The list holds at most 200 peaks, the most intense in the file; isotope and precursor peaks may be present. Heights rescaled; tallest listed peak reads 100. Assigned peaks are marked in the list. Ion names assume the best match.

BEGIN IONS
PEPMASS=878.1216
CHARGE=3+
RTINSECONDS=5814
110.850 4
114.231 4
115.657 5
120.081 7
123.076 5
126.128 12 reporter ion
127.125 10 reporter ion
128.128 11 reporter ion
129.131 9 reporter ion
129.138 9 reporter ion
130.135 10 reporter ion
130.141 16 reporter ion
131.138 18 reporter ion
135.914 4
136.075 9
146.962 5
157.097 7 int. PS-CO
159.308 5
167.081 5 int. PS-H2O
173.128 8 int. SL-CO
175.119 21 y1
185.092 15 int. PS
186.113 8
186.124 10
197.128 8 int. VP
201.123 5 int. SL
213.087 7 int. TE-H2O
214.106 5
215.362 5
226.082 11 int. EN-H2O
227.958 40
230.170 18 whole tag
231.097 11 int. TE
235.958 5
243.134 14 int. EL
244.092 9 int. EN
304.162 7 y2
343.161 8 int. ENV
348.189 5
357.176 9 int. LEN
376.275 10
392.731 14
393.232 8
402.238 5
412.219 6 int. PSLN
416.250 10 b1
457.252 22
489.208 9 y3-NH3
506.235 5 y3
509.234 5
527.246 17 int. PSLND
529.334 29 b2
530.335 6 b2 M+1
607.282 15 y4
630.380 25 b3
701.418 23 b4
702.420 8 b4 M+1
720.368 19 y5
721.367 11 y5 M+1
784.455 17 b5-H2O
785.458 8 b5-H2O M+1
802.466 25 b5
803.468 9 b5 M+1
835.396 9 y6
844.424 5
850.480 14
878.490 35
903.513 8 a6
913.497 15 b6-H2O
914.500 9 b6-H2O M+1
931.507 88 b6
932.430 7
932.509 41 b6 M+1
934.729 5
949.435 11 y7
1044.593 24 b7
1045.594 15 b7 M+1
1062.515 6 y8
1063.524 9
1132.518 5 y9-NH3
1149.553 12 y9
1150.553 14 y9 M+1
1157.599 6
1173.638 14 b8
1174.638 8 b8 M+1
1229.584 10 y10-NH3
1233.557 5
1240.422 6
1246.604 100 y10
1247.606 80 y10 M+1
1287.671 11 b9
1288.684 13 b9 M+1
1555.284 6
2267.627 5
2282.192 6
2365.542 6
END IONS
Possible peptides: {"(+229.16)-WLTATELENVPSLNDITW(+15.99)ER": 0.90}
Mods: a TMT 6/10/11-plex tag on the N-terminus and oxidation on W18; Elemental formula: C115[13C]4H183N28[15N]O38; Calculated mass: 2631.3383 Da; Precursor error: +1.8 ppm; Bond coverage: 19 of 19; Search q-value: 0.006

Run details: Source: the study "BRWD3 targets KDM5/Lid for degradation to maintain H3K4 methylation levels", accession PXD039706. Sample organism: Drosophila melanogaster. 18-24 h embryos lysed in NP40 buffer; anti-HA magnetic bead IP; methanol/chloroform precipitation, trypsin digestion, TMT10plex labelling, pooled; MudPIT (C18/SCX) nanoLC-MS/MS with data-dependent HCD on Orbitrap. Sample details: material: embryos; time: 18-24 h after egg laying; extract: anti-HA immunoprecipitation; mixed conditions: BRWD3-HA IP and Oregon-R control IP, 3 replicates each. Cleaved with trypsin. Setup: Orbitrap Fusion, HCD.